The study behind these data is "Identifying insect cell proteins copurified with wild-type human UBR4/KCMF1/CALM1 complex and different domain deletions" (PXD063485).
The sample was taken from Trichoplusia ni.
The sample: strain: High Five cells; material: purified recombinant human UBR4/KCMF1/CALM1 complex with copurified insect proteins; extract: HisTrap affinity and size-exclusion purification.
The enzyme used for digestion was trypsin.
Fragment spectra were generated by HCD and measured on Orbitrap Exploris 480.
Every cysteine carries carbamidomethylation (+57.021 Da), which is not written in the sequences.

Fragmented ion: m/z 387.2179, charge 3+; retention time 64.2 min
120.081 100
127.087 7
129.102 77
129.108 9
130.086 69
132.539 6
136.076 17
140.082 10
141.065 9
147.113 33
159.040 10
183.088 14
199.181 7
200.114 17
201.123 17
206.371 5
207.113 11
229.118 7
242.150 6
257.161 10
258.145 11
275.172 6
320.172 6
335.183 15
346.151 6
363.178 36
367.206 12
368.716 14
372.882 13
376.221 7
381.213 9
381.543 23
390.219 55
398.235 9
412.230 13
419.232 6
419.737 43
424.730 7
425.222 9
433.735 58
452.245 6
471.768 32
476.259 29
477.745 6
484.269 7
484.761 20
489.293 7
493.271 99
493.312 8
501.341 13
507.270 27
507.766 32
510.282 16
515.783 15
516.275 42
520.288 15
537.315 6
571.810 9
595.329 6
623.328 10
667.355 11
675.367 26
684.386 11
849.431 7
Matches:
1. (+43.01)-RYLFRSFK, 0.90
Modified residues: carbamylation on the N-terminus
Chemical formula: C55H82N16O12
Theoretical neutral mass: 1158.6298 Da
Bonds covered: 7 of 7
From protein: Pre-mRNA-processing-splicing factor 8 (LOC113502029, A0A7E5WFK0)
Organism: Trichoplusia ni
Neutral mass: 1158.632 Da
Fragment ions:
120.081 100 F immonium
127.087 7 none
129.102 77 y1-H2O
129.108 9 none
130.086 69 y1-NH3
132.539 6 none
136.076 17 Y immonium
140.082 10 none
141.065 9 none
147.113 33 y1
159.040 10 none
183.088 14 none
199.181 7 none
200.114 17 b1
201.123 17 none
206.371 5 none
207.113 11 none
229.118 7 none
242.150 6 none
257.161 10 none
258.145 11 none
275.172 6 none
320.172 6 none
335.183 15 a2
346.151 6 b2-NH3
363.178 36 b2
367.206 12 none
368.716 14 none
372.882 13 none
376.221 7 none
381.213 9 y3
381.543 23 prec-NH3^3
390.219 55 b5^2
398.235 9 none
412.230 13 none
419.232 6 none
419.737 43 none
424.730 7 b6-H2O^2
425.222 9 b6-NH3^2
433.735 58 b6^2
452.245 6 none
471.768 32 y7-H2O^2
476.259 29 b3
477.745 6 none
484.269 7 none
484.761 20 none
489.293 7 none
493.271 99 none
493.312 8 none
501.341 13 none
507.270 27 b7^2
507.766 32 none
510.282 16 none
515.783 15 none
516.275 42 none
520.288 15 y4-NH3
537.315 6 y4
571.810 9 none
595.329 6 none
623.328 10 b4
667.355 11 y5-NH3
675.367 26 none
684.386 11 y5
849.431 7 b6-NH3